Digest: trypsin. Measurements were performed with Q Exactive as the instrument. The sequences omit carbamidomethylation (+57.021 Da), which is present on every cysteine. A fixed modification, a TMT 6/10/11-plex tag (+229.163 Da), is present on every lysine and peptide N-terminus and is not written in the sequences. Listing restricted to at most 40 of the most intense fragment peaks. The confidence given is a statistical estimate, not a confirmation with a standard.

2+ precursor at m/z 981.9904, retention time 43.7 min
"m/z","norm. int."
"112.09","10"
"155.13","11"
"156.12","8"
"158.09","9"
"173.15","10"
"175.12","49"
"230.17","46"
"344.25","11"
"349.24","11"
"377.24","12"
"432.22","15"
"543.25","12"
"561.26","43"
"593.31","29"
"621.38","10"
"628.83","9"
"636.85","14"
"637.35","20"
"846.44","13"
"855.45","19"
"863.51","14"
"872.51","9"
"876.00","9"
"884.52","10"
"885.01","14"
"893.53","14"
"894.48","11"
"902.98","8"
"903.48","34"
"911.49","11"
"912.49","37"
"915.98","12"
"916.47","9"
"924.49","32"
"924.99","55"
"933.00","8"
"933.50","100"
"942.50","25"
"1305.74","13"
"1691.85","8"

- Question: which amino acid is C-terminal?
  It is arginine (R).

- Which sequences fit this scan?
  1. FTDT(ph)RKDEQER | 99%

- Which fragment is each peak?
  imm(R-17) 112.09
y1-17 158.09
y1 175.12
intact tag 230.17
a1 349.24
b1 377.24
y3 432.22
y4-18 543.25
y4 561.26
b3 593.31
y8-98(2+) 636.85
y8-98(2+) isotope 637.35
precursor-98(2+) 933.00

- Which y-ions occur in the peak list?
  y1, y3 and y4.

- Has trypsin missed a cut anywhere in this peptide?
  2 missed, following R5 and K6.